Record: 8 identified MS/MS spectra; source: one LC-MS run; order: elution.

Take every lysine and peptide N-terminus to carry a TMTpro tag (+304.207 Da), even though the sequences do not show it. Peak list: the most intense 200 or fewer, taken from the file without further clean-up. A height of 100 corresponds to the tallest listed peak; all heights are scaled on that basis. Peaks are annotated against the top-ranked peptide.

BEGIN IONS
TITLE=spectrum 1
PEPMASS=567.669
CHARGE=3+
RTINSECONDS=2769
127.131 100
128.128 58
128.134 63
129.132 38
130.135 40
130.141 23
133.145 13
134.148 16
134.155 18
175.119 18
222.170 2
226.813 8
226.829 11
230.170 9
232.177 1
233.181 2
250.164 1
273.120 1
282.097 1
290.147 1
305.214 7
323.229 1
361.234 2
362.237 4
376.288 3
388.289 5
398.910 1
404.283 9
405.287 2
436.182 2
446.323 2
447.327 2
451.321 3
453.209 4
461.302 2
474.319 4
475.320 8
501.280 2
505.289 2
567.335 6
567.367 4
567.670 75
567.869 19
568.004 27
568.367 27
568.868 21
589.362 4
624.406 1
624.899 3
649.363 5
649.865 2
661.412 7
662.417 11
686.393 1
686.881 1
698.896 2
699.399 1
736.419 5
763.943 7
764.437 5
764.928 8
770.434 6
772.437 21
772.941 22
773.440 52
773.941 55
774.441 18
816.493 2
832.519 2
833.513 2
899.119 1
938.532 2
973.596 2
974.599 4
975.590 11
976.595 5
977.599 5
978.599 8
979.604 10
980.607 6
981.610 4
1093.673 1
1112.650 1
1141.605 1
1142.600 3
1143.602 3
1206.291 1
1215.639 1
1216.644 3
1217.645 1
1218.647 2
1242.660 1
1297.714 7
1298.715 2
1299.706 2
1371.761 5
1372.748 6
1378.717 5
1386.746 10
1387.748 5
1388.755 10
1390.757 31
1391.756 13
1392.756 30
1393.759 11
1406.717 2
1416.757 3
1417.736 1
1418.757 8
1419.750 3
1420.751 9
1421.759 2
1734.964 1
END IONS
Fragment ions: y1 (175.119) | y2 (290.147) | y3 (453.209) | y8 (1297.714) | y8²⁺ (649.363) | b1 (404.283) | b2 (461.302) | b3 (589.362) | b5 (816.493) | b6²⁺ (624.899) | b8²⁺ (763.943) | y2-NH3 (273.120) | y3-NH3 (436.182) | a1 (376.288) | prec³⁺ (567.670) | whole tag (305.214) | tag reporter (127.131) | tag reporter (128.128) | tag reporter (128.134) | tag reporter (129.132) | tag reporter (130.135) | tag reporter (130.141) | tag reporter (133.145) | tag reporter (134.148) | tag reporter (134.155) | b1 M+1 (405.287) | prec³⁺ M+1 (568.004) | y8²⁺ M+1 (649.865) | y8 M+1 (1298.715)
Best hit: VGQNLKYDR [0.90]
Share of listed intensity explained: 48%
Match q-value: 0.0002

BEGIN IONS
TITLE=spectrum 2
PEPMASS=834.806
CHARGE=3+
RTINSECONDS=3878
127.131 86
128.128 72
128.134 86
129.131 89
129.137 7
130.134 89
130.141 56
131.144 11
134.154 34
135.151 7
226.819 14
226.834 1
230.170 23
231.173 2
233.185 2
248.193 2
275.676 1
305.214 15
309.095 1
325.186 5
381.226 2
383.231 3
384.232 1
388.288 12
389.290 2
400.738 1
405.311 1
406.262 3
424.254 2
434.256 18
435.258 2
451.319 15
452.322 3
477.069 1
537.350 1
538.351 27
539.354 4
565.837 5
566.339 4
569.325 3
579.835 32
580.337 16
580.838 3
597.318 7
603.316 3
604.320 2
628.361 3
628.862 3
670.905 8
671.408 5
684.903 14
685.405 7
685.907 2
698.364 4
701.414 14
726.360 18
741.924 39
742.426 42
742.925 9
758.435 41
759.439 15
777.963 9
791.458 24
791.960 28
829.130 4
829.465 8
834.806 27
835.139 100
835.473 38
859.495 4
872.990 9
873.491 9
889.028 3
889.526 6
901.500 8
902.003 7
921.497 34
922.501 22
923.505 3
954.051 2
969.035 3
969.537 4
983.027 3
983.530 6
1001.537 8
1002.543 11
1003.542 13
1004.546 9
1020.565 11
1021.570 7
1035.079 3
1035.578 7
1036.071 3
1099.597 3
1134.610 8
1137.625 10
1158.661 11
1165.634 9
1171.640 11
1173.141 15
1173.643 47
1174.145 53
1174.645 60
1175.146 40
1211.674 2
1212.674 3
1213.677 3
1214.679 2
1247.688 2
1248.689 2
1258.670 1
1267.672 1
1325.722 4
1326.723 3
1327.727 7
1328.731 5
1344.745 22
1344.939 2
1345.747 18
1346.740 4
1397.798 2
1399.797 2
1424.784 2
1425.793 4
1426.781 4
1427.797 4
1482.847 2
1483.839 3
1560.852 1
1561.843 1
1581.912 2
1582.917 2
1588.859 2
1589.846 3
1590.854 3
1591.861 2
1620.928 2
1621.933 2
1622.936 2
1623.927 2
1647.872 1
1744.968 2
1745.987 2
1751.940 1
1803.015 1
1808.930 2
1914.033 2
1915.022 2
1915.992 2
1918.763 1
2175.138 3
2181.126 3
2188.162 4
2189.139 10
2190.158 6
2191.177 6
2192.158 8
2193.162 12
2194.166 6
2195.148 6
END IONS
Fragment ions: y1 (451.319) | y2 (538.351) | y3 (701.414) | y4 (758.435) | y5 (921.497) | y6 (1020.565) | y7 (1134.610) | y8 (1247.688) | y9 (1344.745) | y10²⁺ (889.028) | y12²⁺ (1035.079) | b1 (434.256) | b2 (597.318) | b3 (726.360) | b4 (1158.661) | b4²⁺ (579.835) | b5²⁺ (628.361) | b6²⁺ (684.903) | b7 (1482.847) | b7²⁺ (741.924) | b8 (1581.912) | b8²⁺ (791.458) | b9 (1744.968) | b9²⁺ (872.990) | b10²⁺ (901.500) | b11²⁺ (983.027) | y6-NH3 (1003.542) | y9-NH3 (1327.727) | a1 (406.262) | a2 (569.325) | a3 (698.364) | prec-NH3³⁺ (829.130) | prec³⁺ (834.806) | internal-PLN (325.186) | internal-PLNV (424.254) | whole tag (305.214) | tag reporter (127.131) | tag reporter (128.128) | tag reporter (128.134) | tag reporter (129.131) | tag reporter (129.137) | tag reporter (130.134) | tag reporter (130.141) | tag reporter (131.144) | tag reporter (134.154) | tag reporter (135.151) | b1 M+1 (435.258) | y1 M+1 (452.322) | y2 M+1 (539.354) | b4²⁺ M+1 (580.337) | b4²⁺ M+2 (580.838) | b5²⁺ M+1 (628.862) | b6²⁺ M+1 (685.405) | b6²⁺ M+2 (685.907) | b7²⁺ M+1 (742.426) | b7²⁺ M+2 (742.925) | y4 M+1 (759.439) | b8²⁺ M+1 (791.960) | prec-NH3³⁺ M+1 (829.465) | b9²⁺ M+1 (873.491) | y10²⁺ M+1 (889.526) | b10²⁺ M+1 (902.003) | y5 M+1 (922.501) | y5 M+2 (923.505) | b11²⁺ M+1 (983.530) | y6-NH3 M+1 (1004.546) | y6 M+1 (1021.570) | y8 M+1 (1248.689) | y9-NH3 M+1 (1328.731) | y9 M+1 (1345.747) | y9 M+2 (1346.740) | b7 M+1 (1483.839) | b8 M+1 (1582.917)
Best hit: EYEKPLNVYGYSK [0.99]
Share of listed intensity explained: 65%
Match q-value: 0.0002

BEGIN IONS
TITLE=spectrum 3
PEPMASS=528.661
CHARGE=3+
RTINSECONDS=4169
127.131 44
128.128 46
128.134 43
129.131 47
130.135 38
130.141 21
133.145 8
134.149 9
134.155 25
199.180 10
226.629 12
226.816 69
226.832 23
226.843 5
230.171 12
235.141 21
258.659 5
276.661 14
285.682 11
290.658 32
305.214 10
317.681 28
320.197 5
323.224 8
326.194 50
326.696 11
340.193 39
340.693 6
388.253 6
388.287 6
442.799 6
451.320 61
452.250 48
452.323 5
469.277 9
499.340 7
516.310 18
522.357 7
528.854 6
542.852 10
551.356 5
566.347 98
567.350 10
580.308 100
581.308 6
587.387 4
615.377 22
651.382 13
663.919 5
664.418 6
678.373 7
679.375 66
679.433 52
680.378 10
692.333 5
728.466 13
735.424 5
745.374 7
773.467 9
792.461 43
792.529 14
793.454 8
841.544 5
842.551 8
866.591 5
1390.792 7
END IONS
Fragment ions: y1 (451.320) | y2 (566.347) | y3 (679.433) | b1 (452.250) | b2 (580.308) | b3 (679.375) | b4 (792.461) | b2-CH4SO (516.310) | b3-CH4SO (615.377) | b4-CH4SO (728.466) | b5-CH4SO (841.544) | a3 (651.382) | whole tag (305.214) | tag reporter (127.131) | tag reporter (128.128) | tag reporter (128.134) | tag reporter (129.131) | tag reporter (130.135) | tag reporter (130.141) | tag reporter (133.145) | tag reporter (134.149) | tag reporter (134.155) | y1 M+1 (452.323) | y2 M+1 (567.350) | b2 M+1 (581.308) | b3 M+1 (680.378)
Best hit: M(+15.99)QVILLDK [0.99]
Share of listed intensity explained: 63%
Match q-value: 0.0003

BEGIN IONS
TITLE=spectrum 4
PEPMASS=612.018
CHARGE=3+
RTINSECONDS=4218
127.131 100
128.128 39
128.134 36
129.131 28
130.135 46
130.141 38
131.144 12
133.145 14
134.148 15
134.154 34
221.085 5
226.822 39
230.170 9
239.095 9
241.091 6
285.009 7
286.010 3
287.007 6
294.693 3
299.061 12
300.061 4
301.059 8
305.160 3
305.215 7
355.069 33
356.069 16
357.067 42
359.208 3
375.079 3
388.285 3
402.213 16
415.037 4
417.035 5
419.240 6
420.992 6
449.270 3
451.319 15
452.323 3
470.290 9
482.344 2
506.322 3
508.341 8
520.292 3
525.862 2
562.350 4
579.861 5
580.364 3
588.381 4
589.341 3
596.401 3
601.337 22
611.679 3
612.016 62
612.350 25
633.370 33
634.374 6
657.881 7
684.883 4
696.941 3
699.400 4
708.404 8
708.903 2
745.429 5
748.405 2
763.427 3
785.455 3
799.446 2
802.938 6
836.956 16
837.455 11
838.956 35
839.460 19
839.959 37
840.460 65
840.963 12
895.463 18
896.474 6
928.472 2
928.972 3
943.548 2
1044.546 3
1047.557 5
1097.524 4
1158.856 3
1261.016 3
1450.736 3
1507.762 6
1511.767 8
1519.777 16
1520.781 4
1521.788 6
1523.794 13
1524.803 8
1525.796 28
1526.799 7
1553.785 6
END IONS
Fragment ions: y3 (419.240) | y4 (520.292) | y5 (633.370) | y6 (748.405) | y7 (895.463) | y9 (1097.524) | b3²⁺ (470.290) | b5²⁺ (601.337) | b6²⁺ (657.881) | b7²⁺ (708.404) | y2-NH3 (305.160) | y3-NH3 (402.213) | b7-H2O²⁺ (699.400) | prec³⁺ (612.016) | whole tag (305.215) | tag reporter (127.131) | tag reporter (128.128) | tag reporter (128.134) | tag reporter (129.131) | tag reporter (130.135) | tag reporter (130.141) | tag reporter (131.144) | tag reporter (133.145) | tag reporter (134.148) | tag reporter (134.154) | prec³⁺ M+1 (612.350) | y5 M+1 (634.374) | b7²⁺ M+1 (708.903) | y7 M+1 (896.474)
Best hit: KSDFDLTPFR [0.99]
Share of listed intensity explained: 49%
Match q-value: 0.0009

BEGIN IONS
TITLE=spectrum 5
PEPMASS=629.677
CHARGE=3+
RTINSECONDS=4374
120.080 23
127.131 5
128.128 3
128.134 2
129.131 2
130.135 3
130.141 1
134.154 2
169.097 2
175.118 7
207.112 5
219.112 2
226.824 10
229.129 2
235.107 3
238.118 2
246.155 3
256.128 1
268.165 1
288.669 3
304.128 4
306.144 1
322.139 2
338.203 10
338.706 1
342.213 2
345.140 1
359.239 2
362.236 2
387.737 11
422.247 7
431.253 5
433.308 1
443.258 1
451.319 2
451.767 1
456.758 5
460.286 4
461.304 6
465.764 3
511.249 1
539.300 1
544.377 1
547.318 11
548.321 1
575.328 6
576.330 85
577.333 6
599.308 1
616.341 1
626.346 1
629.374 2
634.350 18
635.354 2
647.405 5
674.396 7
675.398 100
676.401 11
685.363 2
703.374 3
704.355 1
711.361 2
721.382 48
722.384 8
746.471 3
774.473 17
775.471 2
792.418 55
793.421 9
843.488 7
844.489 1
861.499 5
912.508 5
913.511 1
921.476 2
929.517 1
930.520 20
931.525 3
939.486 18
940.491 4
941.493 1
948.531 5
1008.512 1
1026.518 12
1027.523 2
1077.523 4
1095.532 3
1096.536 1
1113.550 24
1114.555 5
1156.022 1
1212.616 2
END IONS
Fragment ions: y1 (175.118) | y2 (246.155) | y3 (359.239) | y4 (460.286) | y5 (547.318) | y6 (634.350) | y7 (721.382) | y8 (792.418) | y9 (939.486) | y10 (1026.518) | y11 (1113.550) | y12 (1212.616) | b1 (362.236) | b2 (461.304) | b3 (576.330) | b4 (675.398) | b5 (774.473) | b6 (861.499) | b7 (948.531) | y2-NH3 (229.129) | y3-NH3 (342.213) | y4-NH3 (443.258) | y6-H2O (616.341) | y7-H2O (703.374) | y7-NH3 (704.355) | y9-H2O (921.476) | y10-H2O (1008.512) | y11-H2O (1095.532) | b6-H2O (843.488) | b7-H2O (930.520) | a2 (433.308) | a4 (647.405) | a5 (746.471) | internal-SF-CO (207.112) | internal-FA (219.112) | internal-SF (235.107) | internal-SSF-H2O (304.128) | internal-SFA (306.144) | internal-SSF (322.139) | F immonium (120.080) | tag reporter (127.131) | tag reporter (128.128) | tag reporter (128.134) | tag reporter (129.131) | tag reporter (130.135) | tag reporter (130.141) | tag reporter (134.154) | y5 M+1 (548.321) | b3 M+1 (577.333) | y6 M+1 (635.354) | b4 M+1 (676.401) | y7 M+1 (722.384) | b5 M+1 (775.471) | y8 M+1 (793.421) | b6-H2O M+1 (844.489) | b7-H2O M+1 (931.525) | y9 M+1 (940.491) | y9 M+2 (941.493) | y10 M+1 (1027.523) | y11-H2O M+1 (1096.536) | y11 M+1 (1114.555)
Best hit: GVDVVSSFASSSTLAR [0.99]
Share of listed intensity explained: 85%
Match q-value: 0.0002

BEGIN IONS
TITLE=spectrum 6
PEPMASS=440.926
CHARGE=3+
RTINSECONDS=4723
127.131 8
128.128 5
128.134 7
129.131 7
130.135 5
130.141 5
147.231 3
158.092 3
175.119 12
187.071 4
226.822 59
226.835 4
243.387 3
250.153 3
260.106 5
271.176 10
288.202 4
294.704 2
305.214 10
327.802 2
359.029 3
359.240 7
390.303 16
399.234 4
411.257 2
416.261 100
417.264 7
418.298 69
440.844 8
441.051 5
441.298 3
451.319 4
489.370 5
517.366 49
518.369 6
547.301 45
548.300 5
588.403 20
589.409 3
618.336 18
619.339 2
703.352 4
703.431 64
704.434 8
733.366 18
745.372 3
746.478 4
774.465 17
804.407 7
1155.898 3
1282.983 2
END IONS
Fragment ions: y1 (175.119) | y2 (288.202) | y3 (359.240) | y4 (416.261) | y5 (547.301) | y6 (618.336) | y7 (733.366) | y8 (804.407) | b1 (418.298) | b2 (517.366) | b3 (588.403) | b4 (703.431) | b5 (774.465) | y1-NH3 (158.092) | y2-NH3 (271.176) | y4-NH3 (399.234) | a1 (390.303) | a2 (489.370) | internal-AD (187.071) | internal-AMG (260.106) | whole tag (305.214) | tag reporter (127.131) | tag reporter (128.128) | tag reporter (128.134) | tag reporter (129.131) | tag reporter (130.135) | tag reporter (130.141) | y4 M+1 (417.264) | b2 M+1 (518.369) | y5 M+1 (548.300) | b3 M+1 (589.409) | y6 M+1 (619.339) | b4 M+1 (704.434)
Best hit: IVADAMGALR [0.99]
Share of listed intensity explained: 83%
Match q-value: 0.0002

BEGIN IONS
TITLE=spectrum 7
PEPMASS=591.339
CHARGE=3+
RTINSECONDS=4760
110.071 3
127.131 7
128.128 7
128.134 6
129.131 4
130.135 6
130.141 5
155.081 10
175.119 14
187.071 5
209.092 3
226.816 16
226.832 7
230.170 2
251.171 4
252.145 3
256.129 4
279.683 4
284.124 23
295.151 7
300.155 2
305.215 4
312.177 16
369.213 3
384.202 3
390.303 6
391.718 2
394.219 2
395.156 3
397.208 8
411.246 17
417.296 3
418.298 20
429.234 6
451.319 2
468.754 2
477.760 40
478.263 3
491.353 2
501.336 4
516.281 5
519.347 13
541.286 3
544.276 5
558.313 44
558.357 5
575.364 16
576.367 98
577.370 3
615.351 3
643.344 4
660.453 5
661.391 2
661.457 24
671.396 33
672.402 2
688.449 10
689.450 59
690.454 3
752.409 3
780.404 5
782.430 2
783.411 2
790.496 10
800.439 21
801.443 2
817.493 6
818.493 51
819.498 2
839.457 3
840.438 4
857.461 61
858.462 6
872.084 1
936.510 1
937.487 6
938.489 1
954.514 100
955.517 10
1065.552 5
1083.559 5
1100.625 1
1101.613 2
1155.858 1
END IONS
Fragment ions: y1 (175.119) | y2 (312.177) | y3 (411.246) | y4 (558.313) | y5 (671.396) | y6 (800.439) | y7 (857.461) | y7²⁺ (429.234) | y8 (954.514) | y8²⁺ (477.760) | y9 (1083.559) | b1 (418.298) | b2 (519.347) | b3 (576.367) | b4 (689.450) | b5 (818.493) | b8 (1101.613) | y2-NH3 (295.151) | y3-NH3 (394.219) | y4-NH3 (541.286) | y6-H2O (782.430) | y6-NH3 (783.411) | y6-H2O²⁺ (391.718) | y7-H2O (839.457) | y7-NH3 (840.438) | y8-H2O (936.510) | y8-NH3 (937.487) | y8-H2O²⁺ (468.754) | y9-H2O (1065.552) | b2-H2O (501.336) | b3-H2O (558.357) | a1 (390.303) | a2 (491.353) | a4 (661.457) | a5 (790.496) | internal-PG (155.081) | internal-GE (187.071) | internal-EPG (284.124) | internal-GLE (300.155) | internal-FVH (384.202) | internal-GLEP (397.208) | internal-PGELF (544.276) | internal-PGELFV (643.344) | H immonium (110.071) | whole tag (305.215) | tag reporter (127.131) | tag reporter (128.128) | tag reporter (128.134) | tag reporter (129.131) | tag reporter (130.135) | tag reporter (130.141) | y8²⁺ M+1 (478.263) | b3 M+1 (577.370) | y5 M+1 (672.402) | b4 M+1 (690.454) | y6 M+1 (801.443) | b5 M+1 (819.498) | y7 M+1 (858.462) | y8-NH3 M+1 (938.489) | y8 M+1 (955.517)
Best hit: LTGLEPGELFVHR [0.99]
Share of listed intensity explained: 88%
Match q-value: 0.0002

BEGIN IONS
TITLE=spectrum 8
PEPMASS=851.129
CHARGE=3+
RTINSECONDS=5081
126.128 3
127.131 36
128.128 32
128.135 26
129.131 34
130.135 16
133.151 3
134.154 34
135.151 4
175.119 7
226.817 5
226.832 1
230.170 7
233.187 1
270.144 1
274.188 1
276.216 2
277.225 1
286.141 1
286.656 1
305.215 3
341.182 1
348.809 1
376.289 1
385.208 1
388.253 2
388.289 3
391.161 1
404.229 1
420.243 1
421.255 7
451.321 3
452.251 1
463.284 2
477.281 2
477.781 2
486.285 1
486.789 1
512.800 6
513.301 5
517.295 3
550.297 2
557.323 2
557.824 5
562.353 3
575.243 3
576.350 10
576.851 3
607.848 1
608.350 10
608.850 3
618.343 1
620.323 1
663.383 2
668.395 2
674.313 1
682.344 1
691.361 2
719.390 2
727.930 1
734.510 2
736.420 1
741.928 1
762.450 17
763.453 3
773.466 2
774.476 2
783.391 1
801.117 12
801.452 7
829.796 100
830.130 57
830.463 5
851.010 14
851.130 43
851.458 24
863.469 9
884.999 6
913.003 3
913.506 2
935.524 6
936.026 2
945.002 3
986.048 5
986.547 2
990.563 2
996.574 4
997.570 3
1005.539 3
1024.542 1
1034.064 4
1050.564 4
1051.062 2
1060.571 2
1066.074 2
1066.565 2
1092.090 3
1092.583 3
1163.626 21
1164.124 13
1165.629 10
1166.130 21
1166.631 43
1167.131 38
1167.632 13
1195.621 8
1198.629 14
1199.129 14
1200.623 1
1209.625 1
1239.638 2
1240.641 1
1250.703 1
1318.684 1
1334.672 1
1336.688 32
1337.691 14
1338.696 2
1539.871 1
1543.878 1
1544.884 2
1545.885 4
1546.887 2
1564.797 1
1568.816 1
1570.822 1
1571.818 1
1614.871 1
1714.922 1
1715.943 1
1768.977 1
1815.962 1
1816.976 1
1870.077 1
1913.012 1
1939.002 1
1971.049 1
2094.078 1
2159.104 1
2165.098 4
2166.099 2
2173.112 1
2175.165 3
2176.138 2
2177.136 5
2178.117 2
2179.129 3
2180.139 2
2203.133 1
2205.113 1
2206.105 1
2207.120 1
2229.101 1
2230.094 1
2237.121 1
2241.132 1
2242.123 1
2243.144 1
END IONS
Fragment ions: y1 (175.119) | y2 (274.188) | y3 (421.255) | y4 (550.297) | y5 (663.383) | y6 (762.450) | y8 (1005.539) | y10 (1239.638) | y10²⁺ (620.323) | y11 (1336.688) | y12 (1768.977) | y12²⁺ (884.999) | y13²⁺ (935.524) | y14²⁺ (986.048) | y15²⁺ (1050.564) | b1 (452.251) | b3 (682.344) | b4 (783.391) | b5²⁺ (608.350) | b11²⁺ (945.002) | b13²⁺ (1066.074) | y3-NH3 (404.229) | y11-H2O (1318.684) | b2-CH4SO (517.295) | b3-CH4SO (618.343) | b4-CH4SO (719.390) | prec-CH4SO³⁺ (829.796) | prec³⁺ (851.130) | internal-FQD (391.161) | internal-PSFQD (575.243) | internal-PSFQDV (674.313) | whole tag (305.215) | tag reporter (126.128) | tag reporter (127.131) | tag reporter (128.128) | tag reporter (128.135) | tag reporter (129.131) | tag reporter (130.135) | tag reporter (133.151) | tag reporter (134.154) | tag reporter (135.151) | b5²⁺ M+1 (608.850) | y6 M+1 (763.453) | prec-CH4SO³⁺ M+1 (830.130) | prec-CH4SO³⁺ M+2 (830.463) | prec³⁺ M+1 (851.458) | y13²⁺ M+1 (936.026) | y14²⁺ M+1 (986.547) | y15²⁺ M+1 (1051.062) | y10 M+1 (1240.641) | y11 M+1 (1337.691) | y11 M+2 (1338.696)
Best hit: M(+15.99)ETTKPSFQDVLEFVR [0.99]
Share of listed intensity explained: 59%
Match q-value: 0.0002

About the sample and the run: The protease here was trypsin. Mass spectrometer used: Orbitrap Fusion Lumos.